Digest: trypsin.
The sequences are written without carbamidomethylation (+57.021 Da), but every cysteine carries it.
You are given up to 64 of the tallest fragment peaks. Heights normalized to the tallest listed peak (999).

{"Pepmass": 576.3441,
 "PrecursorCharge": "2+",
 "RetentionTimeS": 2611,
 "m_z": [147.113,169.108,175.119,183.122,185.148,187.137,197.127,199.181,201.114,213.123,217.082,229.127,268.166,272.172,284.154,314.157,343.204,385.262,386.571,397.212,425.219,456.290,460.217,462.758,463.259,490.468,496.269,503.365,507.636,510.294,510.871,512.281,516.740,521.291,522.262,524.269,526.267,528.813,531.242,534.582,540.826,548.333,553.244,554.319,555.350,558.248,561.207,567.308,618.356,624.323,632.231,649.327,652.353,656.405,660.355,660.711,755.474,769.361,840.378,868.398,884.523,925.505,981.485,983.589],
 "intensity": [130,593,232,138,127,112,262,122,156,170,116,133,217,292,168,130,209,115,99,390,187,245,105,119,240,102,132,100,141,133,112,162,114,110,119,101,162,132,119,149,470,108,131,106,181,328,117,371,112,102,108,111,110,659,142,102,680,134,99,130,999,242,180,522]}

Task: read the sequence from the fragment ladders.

The neutral mass is 1150.674 Da for the 2+ precursor at m/z 576.3441.

Start at 19.018 (water plus a proton) and follow the y series from the C-terminus:
y1 175.119: +156.101 = R
y2 272.172: +97.053 = P
y3 343.204: +71.032 = A
y4 456.290: +113.086 = L/I
y6 656.405: +200.115 = perhaps L/I + S, or T + V (order unknown)
y7 755.474: +99.069 = V
y8 884.523: +129.049 = E
y9 983.589: +99.066 = V
The whole peptide (MH+) lies 168.09 above the last y ion, matching perhaps A + P (order unknown)

For the b series, read from the N-terminus and start from a proton (1.007):
b ion 268.166: +267.159 = a gap, not read here
b ion 397.212: +129.046 = E
b ion 496.269: +99.057 = V

The steps fix [168.09 Da]VEV[200.115 Da]LAPR, where a mass stands for residues that they leave open. L stands for leucine or isoleucine, which have the same mass.

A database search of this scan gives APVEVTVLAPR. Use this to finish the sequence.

Gap 168.09 -> AP (168.090)
Gap 200.115 -> TV (200.116)
Total: 1150.671 Da calculated, 1150.674 Da from the precursor.

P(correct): 0.99
Interpreted peaks: 175.12 y(1) | 268.17 b(3) | 272.17 y(2) | 343.20 y(3) | 397.21 b(4) | 456.29 y(4) | 496.27 b(5) | 540.83 y(10)++ | 656.41 y(6) | 755.47 y(7) | 884.52 y(8) | 983.59 y(9)